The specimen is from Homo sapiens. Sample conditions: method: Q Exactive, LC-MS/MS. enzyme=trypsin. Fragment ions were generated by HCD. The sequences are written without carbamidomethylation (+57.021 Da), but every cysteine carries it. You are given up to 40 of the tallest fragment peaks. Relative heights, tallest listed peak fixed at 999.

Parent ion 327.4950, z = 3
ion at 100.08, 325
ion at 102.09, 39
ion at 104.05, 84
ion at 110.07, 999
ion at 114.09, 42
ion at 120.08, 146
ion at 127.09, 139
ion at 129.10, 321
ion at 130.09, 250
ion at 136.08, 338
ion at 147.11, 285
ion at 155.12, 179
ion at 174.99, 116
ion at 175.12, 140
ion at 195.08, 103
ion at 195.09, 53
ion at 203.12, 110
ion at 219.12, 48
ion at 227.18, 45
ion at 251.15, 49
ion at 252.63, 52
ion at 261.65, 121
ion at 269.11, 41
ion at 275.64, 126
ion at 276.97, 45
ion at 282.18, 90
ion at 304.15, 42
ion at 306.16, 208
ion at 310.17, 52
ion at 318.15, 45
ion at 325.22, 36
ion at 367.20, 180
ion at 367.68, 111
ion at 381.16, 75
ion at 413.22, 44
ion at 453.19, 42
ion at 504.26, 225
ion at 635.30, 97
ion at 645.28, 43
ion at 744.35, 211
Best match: M(+15.99)VVMHGYK
Reliability: almost certain
Formula: C43H69N11O11S2
Matched intensity: 61%
Bond coverage: 6 of 7
Order not fixed by the main ion series: M1-V2
Assigned peaks:
| m/z | ion |
|---|---|
| 104.05 | Imm-M |
| 110.07 | Imm-H |
| 129.10 | y1-H2O+ |
| 130.09 | y1-NH3+ |
| 136.08 | Imm-Y |
| 147.11 | y1+ |
| 219.12 | a2+ |
| 252.63 | y4++ |
| 269.11 | int(MH) |
| 282.18 | b3-CH4SO+ |
| 306.16 | parent-CH4SO+++ |
| 310.17 | y2+ |
| 318.15 | y5++ |
| 367.20 | y3+ |
| 367.68 | y6++ |
| 413.22 | b4-CH4SO+ |
| 504.26 | y4+ |
| 635.30 | y5+ |